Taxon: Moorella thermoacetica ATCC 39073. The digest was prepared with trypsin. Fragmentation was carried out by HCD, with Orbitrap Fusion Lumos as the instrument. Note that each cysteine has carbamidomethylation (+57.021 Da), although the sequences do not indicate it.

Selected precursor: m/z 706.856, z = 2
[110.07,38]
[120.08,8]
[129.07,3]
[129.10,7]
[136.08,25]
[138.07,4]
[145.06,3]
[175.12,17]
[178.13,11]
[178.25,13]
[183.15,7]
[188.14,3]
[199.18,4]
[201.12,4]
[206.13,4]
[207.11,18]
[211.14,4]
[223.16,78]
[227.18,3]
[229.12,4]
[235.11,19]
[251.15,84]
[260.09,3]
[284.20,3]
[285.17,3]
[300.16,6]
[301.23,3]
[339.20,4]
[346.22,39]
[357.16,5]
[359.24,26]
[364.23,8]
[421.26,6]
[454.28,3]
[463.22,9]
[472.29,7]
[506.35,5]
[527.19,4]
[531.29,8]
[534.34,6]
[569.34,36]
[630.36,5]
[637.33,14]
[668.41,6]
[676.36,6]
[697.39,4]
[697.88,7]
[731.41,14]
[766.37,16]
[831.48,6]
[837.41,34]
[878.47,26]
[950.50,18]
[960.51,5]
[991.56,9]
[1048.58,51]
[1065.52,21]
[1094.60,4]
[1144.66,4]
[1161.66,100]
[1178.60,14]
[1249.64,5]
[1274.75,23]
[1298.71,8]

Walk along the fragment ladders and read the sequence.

The neutral mass is 1411.697 Da for the 2+ precursor at m/z 706.856.

y series, read from the C-terminus, beginning at water plus a proton (19.018):
y1 175.12: +156.10 = R
y ion 637.33: +462.21 = an unresolved gap
y ion 766.37: +129.04 = E
y ion 837.41: +71.04 = A
y ion 950.50: +113.09 = L/I
y ion 1065.52: +115.02 = D
y ion 1178.60: +113.08 = L/I
y ion 1249.64: +71.04 = A
Subtracting the last y ion from MH+: 163.06 = Y

Reading the b ions from the N-terminus, with a proton (1.007) as the start:
b2 235.11: +234.10 = possibly A + Y, or F + S, or H + P (order not shown)
b4 463.22: +228.11 = possibly D + L/I, or E + V, or M + P (order not shown)

From these steps alone: YALDLAE[462.21 Da]R. Leu and Ile weigh the same, so both are written L.

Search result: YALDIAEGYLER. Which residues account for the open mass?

462.21 = GYLE (calculated 462.211)
Peptide mass: 1411.698 Da (calculated).

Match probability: 99%
Annotated peaks:
ion	m/z
imm(Y)	136.08
y1	175.12
a2	207.11
b2	235.11
int ALD	300.16
b4	463.22
y5	637.33
y6	766.37
y7	837.41
y8	950.50
y9	1065.52
y10	1178.60
y11	1249.64
Probably mixed in: HLLGLFTVGDLAR, charge 2, m/z 706.41; its peaks: b2 251.15, y3 359.24, b3 364.23, b4 421.26, y5 531.29, b5 534.34, y6 630.36, y7 731.41, y8 878.47, y9 991.56, y10 1048.58, y11 1161.66, y12 1274.75